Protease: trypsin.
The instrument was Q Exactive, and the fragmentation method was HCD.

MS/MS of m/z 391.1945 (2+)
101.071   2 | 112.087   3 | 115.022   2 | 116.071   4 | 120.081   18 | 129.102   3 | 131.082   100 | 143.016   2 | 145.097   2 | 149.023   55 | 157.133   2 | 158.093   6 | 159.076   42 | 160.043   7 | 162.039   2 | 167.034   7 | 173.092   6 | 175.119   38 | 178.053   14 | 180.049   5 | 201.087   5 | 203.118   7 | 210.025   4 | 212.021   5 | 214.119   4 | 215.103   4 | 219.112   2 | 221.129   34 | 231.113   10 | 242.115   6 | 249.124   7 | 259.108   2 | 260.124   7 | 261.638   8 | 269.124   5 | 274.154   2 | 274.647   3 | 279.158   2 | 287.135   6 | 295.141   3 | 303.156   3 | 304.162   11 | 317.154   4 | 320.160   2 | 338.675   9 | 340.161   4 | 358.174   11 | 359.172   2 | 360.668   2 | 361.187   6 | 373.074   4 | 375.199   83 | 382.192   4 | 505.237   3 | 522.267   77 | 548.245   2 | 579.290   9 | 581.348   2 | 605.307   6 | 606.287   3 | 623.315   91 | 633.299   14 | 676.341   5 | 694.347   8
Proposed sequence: SATFAER (confidence 99%)
Modifications: none
Formula: C33H52N10O12
Theoretical neutral mass: 780.3766 Da
Explained intensity: 76%
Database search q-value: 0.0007
Observed mass: 780.374 Da
Fragment assignments: 112.087 = immonium R-NH3 | 120.081 = immonium F | 131.082 = a2 | 145.097 = internal AT-CO | 158.093 = y1-NH3 | 159.076 = b2 | 173.092 = internal AT | 175.119 = y1 | 201.087 = internal AE | 219.112 = internal FA | 221.129 = internal TF-CO | 231.113 = internal TF-H2O | 242.115 = b3-H2O | 249.124 = internal TF | 260.124 = b3 | 261.638 = y4^2 | 287.135 = y2-NH3 | 303.156 = y5-H2O^2 | 304.162 = y2 | 320.160 = internal ATF | 338.675 = y6-H2O^2 | 358.174 = y3-NH3 | 375.199 = y3 | 382.192 = precursor-H2O^2 | 505.237 = y4-NH3 | 522.267 = y4 | 605.307 = y5-H2O | 606.287 = y5-NH3 | 623.315 = y5 | 676.341 = y6-H2O | 694.347 = y6